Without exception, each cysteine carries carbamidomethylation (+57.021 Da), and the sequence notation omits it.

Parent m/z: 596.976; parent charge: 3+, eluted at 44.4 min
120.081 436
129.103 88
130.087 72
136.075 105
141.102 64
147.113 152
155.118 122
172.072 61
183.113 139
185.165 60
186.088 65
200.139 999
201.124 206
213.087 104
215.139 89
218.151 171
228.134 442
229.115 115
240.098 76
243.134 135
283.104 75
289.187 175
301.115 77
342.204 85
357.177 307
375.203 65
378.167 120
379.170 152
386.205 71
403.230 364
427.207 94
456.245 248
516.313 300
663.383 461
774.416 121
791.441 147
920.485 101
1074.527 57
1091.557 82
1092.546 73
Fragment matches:
a2 200.139
y6 663.383
b2 228.134
immonium F 120.081
y4 403.230
b3 357.177
y5 516.313
b4 456.245
y2-NH3 201.124
y3 289.187
y2 218.151
y1 147.113
y7 791.441
IE internal 243.134
y7-NH3 774.416
y8 920.485
IE-CO internal 215.139
y1-H2O 129.103
IEV internal 342.204
y10 1091.557
EGN internal 301.115
EGN-H2O internal 283.104
y1-NH3 130.087
y4-NH3 386.205
NA internal 186.088
FIN internal 375.203
GN internal 172.072
y10-NH3 1074.527
Sequences that fit: {"NIEVLEGNEQFINAAK": 0.99}
Share of listed intensity explained: 82%; Backbone bonds with an ion: 12 of 15; Neutral mass: 1787.906 Da; Peptide ends: one end was not made by the enzyme; Order taken from the database: N1-I2, L5-E6, G7-N8

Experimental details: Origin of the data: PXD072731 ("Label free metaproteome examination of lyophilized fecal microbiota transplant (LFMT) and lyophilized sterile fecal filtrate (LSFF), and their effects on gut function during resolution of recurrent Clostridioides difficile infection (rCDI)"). Biological source: Homo sapiens. Protease for the digest: trypsin. Instrument and fragmentation method: Orbitrap Exploris 480, HCD.